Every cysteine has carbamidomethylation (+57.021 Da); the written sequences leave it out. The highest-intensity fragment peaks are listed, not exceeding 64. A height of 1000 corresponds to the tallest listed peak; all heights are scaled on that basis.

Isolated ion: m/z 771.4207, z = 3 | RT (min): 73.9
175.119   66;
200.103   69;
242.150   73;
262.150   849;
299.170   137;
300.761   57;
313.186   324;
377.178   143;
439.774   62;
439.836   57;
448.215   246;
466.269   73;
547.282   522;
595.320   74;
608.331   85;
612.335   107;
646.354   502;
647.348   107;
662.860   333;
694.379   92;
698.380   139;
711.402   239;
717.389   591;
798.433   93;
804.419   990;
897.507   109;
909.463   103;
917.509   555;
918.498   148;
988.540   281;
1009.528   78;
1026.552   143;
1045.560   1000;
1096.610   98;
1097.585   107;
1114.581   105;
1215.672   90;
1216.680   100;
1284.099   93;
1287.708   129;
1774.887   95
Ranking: unassigned
Observed mass: 2311.240 Da

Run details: Sample details: method: data-dependent acquisition. Digested with trypsin. MS2 fragmentation method: HCD.